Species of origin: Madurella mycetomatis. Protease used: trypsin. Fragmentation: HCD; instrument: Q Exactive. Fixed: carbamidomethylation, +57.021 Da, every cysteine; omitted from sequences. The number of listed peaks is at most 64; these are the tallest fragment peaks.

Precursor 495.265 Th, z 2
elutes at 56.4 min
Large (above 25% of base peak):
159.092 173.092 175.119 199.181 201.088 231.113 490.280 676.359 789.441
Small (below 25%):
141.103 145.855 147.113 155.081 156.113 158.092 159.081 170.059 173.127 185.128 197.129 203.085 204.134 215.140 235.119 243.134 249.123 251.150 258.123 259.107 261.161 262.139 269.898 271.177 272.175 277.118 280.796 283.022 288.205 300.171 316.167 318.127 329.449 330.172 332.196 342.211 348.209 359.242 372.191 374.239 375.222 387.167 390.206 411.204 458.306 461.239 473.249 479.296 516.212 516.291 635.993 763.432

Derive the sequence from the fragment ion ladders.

Precursor: m/z 495.265; charge: 2+; neutral mass: 988.515 Da.

The y series is read from the C-terminus and starts from water plus a proton (19.018):
y1 175.119: +156.101 = R
y2 288.205: +113.086 = L/I
y3 359.242: +71.037 = A
y4 490.280: +131.038 = M
y5 676.359: +186.079 = W
y6 789.441: +113.082 = L/I
MH+ exceeds the last y ion by 200.08, corresponding to a gap (could be A + E, in either order)

So far the sequence reads [gap 200.08]LWMALR, with masses in place of the unread parts. I and L are not distinguished.

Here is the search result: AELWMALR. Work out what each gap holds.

- AE: calculated 200.080, observed 200.08
The whole peptide comes to 988.516 Da, against 988.515 measured.

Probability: 0.99
What each peak is: y1-NH3 (158.092), immonium W (159.092), a2 (173.092), y1 (175.119), int AL (185.128), b2 (201.088), int MA (203.085), int EL-CO (215.140), int EL (243.134), y2-NH3 (271.177), int LW-CO (272.175), y2 (288.205), int LW (300.171), int MAL (316.167), int WM (318.127), y5-NH3++ (330.172), y3-NH3 (342.211), y3 (359.242), y4-NH3 (473.249), y4 (490.280), y5 (676.359), y6 (789.441)